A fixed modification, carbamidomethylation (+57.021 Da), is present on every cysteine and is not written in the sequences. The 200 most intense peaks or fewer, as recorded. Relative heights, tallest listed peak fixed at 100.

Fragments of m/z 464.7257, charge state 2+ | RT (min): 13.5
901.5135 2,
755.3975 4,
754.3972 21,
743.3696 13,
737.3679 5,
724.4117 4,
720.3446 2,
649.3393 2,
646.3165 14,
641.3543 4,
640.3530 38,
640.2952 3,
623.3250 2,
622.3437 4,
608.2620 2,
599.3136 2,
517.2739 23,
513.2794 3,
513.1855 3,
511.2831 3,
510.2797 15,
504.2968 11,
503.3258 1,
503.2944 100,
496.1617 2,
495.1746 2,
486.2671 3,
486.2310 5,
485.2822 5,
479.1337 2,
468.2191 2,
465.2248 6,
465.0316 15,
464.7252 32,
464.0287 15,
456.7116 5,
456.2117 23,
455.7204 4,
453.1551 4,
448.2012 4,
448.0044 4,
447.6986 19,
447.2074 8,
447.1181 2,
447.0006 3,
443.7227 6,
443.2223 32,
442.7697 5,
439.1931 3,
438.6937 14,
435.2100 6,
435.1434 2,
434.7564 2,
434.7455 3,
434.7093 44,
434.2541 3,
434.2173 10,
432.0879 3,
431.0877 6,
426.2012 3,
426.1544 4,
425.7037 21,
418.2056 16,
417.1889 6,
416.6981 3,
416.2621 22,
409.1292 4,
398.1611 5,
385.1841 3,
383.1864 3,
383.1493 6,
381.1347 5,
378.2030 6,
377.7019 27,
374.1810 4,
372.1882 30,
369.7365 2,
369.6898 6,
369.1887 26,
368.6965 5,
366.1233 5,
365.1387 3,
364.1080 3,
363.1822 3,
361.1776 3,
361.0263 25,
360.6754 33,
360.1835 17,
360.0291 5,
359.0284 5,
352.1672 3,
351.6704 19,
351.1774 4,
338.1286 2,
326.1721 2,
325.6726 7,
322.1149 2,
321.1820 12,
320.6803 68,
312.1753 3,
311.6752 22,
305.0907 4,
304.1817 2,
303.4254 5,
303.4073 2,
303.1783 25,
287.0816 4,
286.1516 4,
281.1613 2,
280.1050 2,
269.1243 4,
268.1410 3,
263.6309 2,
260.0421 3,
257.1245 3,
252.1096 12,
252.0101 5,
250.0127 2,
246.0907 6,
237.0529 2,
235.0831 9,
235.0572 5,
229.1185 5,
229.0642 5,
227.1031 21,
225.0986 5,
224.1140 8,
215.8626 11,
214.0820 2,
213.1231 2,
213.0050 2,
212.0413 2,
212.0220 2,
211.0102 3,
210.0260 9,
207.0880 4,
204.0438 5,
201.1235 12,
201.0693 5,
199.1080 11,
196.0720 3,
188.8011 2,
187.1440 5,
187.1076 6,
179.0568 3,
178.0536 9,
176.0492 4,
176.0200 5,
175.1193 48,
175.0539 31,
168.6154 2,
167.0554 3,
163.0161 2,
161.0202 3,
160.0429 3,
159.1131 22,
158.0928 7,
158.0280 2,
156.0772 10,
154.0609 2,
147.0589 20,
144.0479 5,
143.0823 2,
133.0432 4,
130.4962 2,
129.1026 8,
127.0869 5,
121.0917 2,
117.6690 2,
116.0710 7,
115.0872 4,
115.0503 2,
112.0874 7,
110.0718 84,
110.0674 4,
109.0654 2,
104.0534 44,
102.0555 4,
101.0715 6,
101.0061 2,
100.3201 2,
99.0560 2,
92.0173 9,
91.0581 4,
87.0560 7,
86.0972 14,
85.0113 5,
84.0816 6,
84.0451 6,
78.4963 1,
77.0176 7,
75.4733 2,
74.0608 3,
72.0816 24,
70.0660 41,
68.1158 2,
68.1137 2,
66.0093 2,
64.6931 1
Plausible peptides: {"(carb)-MNHSLQR": "highly likely"}
Modifications: carbamylation on the N-terminus
Elemental formula: C36H61N15O12S
Monoisotopic mass: 927.4345 Da
Error: +2.5 ppm
Explained intensity: 47%
Backbone bonds with an ion: 6 of 6
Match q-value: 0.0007
Taxon: Candidatus Nitrospira
Neutral mass: 927.437 Da
Stretches of unproven order: none
Peak identities: 175.12 = y1, 303.18 = y2, 416.26 = y3, 503.29 = y4, 640.35 = y5, 320.68 = y5++, 754.40 = y6, 377.70 = y6++, 175.05 = b1, 426.15 = b3, 513.19 = b4, 158.09 = y1-NH3, 286.15 = y2-NH3, 485.28 = y4-H2O, 486.27 = y4-NH3, 622.34 = y5-H2O, 623.33 = y5-NH3, 311.68 = y5-H2O++, 737.37 = y6-NH3, 368.70 = y6-H2O++, 369.19 = y6-NH3++, 409.13 = b3-NH3, 495.17 = b4-H2O, 496.16 = b4-NH3, 608.26 = b5-H2O, 147.06 = a1, 398.16 = a3, 455.72 = p-H2O++, 456.21 = p-NH3++, 464.73 = p++, 201.12 = internal-SL, 207.09 = internal-HS-H2O, 224.11 = internal-NH-CO, 225.10 = internal-HS, 252.11 = internal-NH, 84.05 = imm(Q-NH3), 86.10 = imm(L/I), 87.06 = imm(N), 101.07 = imm(Q), 104.05 = imm(M), 110.07 = imm(H), 112.09 = imm(R-NH3), 304.18 = y2 iso1, 312.18 = y5-H2O++ iso1, 321.18 = y5++ iso1, 369.69 = y6-NH3++ iso1, 378.20 = y6++ iso1, 456.71 = p-NH3++ iso1, 465.22 = p++ iso1, 504.30 = y4 iso1, 641.35 = y5 iso1, 755.40 = y6 iso1

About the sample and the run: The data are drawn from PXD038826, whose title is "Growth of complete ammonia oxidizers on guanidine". Sample origin: Candidatus Nitrospira inopinata. Protein digestion was performed with trypsin. The fragmentation method was HCD, and the measurements were made on Q Exactive HF.